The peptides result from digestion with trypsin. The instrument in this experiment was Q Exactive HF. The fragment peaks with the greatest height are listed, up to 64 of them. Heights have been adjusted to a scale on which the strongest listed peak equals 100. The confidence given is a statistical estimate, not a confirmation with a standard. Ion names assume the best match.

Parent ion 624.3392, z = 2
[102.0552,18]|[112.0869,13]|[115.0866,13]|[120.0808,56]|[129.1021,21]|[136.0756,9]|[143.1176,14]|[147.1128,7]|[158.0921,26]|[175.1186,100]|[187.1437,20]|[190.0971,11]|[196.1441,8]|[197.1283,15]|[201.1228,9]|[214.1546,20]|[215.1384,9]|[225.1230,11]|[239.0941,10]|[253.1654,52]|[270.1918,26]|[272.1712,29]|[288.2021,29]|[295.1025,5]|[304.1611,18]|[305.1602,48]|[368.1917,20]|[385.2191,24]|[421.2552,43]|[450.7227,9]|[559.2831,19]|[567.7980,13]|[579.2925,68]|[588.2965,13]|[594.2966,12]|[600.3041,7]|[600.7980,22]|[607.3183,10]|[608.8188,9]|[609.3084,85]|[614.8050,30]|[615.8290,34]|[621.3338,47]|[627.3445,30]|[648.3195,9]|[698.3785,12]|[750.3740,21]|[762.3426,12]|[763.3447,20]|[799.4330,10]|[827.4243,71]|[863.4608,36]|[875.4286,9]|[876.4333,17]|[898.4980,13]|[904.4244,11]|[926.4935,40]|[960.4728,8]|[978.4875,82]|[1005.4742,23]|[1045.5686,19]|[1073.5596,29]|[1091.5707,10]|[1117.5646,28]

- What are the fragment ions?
  175.12 is y1, 421.26 is y3, 621.33 is y5, 750.37 is y6, 863.46 is y7, 978.49 is y8, 567.80 is y9++, 270.19 is b2, 385.22 is b3, 627.34 is b5, 698.38 is b6, 827.42 is b7, 926.49 is b8, 1073.56 is b9, 158.09 is y1-NH3, 305.16 is y2-NH3, 960.47 is y8-H2O, 1117.56 is y9-NH3, 559.28 is y9-NH3++, 253.17 is b2-NH3, 368.19 is b3-NH3, 799.43 is a7, 898.50 is a8, 1045.57 is a9, 615.83 is parent-NH3++, 102.06 is Imm-E, 112.09 is Imm-R-NH3, 120.08 is Imm-F

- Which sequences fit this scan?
  IRDLEAEVFR
Probability: 99%

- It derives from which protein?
  Neurabin-1 (Ppp1r9a, H3BJD6), residues 811 to 820.